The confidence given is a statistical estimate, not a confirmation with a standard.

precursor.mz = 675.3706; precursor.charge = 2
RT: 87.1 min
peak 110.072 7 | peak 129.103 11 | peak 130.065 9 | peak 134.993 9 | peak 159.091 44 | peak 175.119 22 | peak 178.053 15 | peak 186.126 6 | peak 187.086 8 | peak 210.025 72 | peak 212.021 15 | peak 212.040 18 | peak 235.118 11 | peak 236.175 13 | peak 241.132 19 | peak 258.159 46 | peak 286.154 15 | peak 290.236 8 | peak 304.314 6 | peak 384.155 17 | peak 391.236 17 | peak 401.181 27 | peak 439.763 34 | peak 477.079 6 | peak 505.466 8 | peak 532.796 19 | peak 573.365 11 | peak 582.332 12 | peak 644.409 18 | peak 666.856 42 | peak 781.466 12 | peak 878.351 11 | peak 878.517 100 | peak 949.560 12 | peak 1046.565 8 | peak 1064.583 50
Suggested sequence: WVDAPHAATILR (99%)
Modified residues: none
Calculated mass: 1348.7252 Da
Precursor mass error: +1.1 ppm
What each peak is:
peak 110.072 7 <imm H> | peak 129.103 11 <unassigned> | peak 130.065 9 <unassigned> | peak 134.993 9 <unassigned> | peak 159.091 44 <imm W> | peak 175.119 22 <y1> | peak 178.053 15 <unassigned> | peak 186.126 6 <unassigned> | peak 187.086 8 <unassigned> | peak 210.025 72 <unassigned> | peak 212.021 15 <unassigned> | peak 212.040 18 <unassigned> | peak 235.118 11 <int. PH> | peak 236.175 13 <unassigned> | peak 241.132 19 <unassigned> | peak 258.159 46 <a2> | peak 286.154 15 <b2> | peak 290.236 8 <unassigned> | peak 304.314 6 <unassigned> | peak 384.155 17 <unassigned> | peak 391.236 17 <y7²⁺> | peak 401.181 27 <b3> | peak 439.763 34 <y8²⁺> | peak 477.079 6 <unassigned> | peak 505.466 8 <unassigned> | peak 532.796 19 <y10²⁺> | peak 573.365 11 <y5> | peak 582.332 12 <y11²⁺> | peak 644.409 18 <y6> | peak 666.856 42 <parent-NH3²⁺> | peak 781.466 12 <y7> | peak 878.351 11 <unassigned> | peak 878.517 100 <y8> | peak 949.560 12 <y9> | peak 1046.565 8 <y10-H2O> | peak 1064.583 50 <y10>

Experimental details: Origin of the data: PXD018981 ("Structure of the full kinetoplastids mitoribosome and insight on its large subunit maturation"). Species listed for the study: Leishmania tarentolae and Trypanosoma cruzi cruzi. Proteolysis: trypsin. The instrument used was Q Exactive.